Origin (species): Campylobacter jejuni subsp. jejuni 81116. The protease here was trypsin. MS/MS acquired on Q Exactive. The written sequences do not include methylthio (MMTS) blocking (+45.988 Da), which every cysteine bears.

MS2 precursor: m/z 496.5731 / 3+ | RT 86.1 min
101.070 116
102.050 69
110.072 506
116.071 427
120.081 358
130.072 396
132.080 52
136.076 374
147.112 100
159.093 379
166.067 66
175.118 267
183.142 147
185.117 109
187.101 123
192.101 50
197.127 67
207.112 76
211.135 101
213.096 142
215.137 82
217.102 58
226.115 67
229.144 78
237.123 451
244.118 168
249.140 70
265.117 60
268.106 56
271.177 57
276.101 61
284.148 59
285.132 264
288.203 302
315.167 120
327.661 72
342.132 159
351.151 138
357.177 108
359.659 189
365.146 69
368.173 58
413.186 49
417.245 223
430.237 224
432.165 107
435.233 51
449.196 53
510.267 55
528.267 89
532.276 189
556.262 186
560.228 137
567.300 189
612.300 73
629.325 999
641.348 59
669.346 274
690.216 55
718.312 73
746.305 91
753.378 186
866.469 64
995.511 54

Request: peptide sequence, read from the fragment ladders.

Precursor (3+) at m/z 496.5731: neutral mass 1486.697 Da.

From the C-terminus, the y series, with water plus one proton (19.018) as its origin:
y1 175.118: +156.100 = R
y2 288.203: +113.085 = L/I
y3 417.245: +129.042 = E
y4 532.276: +115.031 = D
y5 629.325: +97.049 = P
The gap from the last y ion to the whole peptide (MH+) is 858.38, which corresponds to an unassigned stretch

b series, read from the N-terminus, beginning at a proton (1.007):
b2 285.132: +284.125 = a mass that would fit F + H
b3 432.165: +147.033 = M(+15.99)
b4 560.228: +128.063 = Q
b5 746.305: +186.077 = W

Given the precursor mass, the b ion at 746.305 and the y ion at 629.325 break bonds that are 113.08 apart: L/I

Putting the steps together: {284.125}M(ox)QWLPDELR. This is not a full sequence. L = Leu or Ile.

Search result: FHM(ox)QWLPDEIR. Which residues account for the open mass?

The gap of 284.125 is FH, calculated 284.127.
Whole peptide: calculated 1486.703 Da, measured 1486.697.

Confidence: 0.99
Fragment ions: imm(Q) = 101.070 | imm(H) = 110.072 | imm(F) = 120.081 | imm(W) = 159.093 | y1 = 175.118 | y2-NH3 = 271.177 | int. M(ox)Q = 276.101 | b2 = 285.132 | y2 = 288.203 | y5++ = 315.167 | int. PDE = 342.132 | b5-NH3++ = 365.146 | b3-CH4SO = 368.173 | y3 = 417.245 | b3 = 432.165 | y4 = 532.276 | b4 = 560.228 | y5-NH3 = 612.300 | y5 = 629.325 | a5 = 718.312 | b5 = 746.305
Likely interfering peptide: TYINELWHGPTR [z=3] - b2 = 265.117 | y4 = 430.237 | y5 = 567.300 | y6 = 753.378 | y8 = 995.511